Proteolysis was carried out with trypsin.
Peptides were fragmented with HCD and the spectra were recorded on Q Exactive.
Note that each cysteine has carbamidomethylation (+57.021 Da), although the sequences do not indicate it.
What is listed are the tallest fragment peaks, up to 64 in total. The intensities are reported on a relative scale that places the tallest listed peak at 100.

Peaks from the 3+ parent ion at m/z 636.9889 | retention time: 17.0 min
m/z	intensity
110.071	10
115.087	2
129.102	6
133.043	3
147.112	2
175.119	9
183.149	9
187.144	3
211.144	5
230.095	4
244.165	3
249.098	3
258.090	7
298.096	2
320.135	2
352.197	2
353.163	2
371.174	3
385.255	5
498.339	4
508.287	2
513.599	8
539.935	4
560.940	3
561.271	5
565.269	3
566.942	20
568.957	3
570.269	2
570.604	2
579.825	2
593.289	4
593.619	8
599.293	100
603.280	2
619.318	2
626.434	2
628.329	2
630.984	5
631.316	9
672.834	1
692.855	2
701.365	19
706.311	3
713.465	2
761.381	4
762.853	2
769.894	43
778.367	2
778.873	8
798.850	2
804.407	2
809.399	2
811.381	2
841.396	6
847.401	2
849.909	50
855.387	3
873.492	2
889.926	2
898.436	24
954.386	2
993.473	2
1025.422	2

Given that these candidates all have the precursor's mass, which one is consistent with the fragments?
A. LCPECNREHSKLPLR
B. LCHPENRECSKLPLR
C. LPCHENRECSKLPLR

C
Matched fragment ions of the b and y series: 11 for A, 12 for B and 16 for C.

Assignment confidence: 99%
Labelled peaks: 110.07 immonium H | 133.04 immonium C(cam) | 175.12 y1 | 183.15 a2 | 211.14 b2 | 230.10 PC-28 internal | 258.09 PC internal | 298.10 CH internal | 353.16 b3-18 | 371.17 b3 | 385.26 y3 | 498.34 y4 | 513.60 y12^3 | 566.94 y13^3 | 579.83 y9^2 | 599.29 y14^3 | 626.43 y5 | 628.33 y10-17^2 | 630.98 p-18^3 | 631.32 p-17^3 | 692.86 y11-17^2 | 701.37 y11^2 | 706.31 b11^2 | 713.47 y6 | 761.38 y12-17^2 | 762.85 b12^2 | 769.89 y12^2 | 811.38 b13^2 | 841.40 y13-17^2 | 849.91 y13^2 | 873.49 y7 | 889.93 y14-17^2 | 898.44 y14^2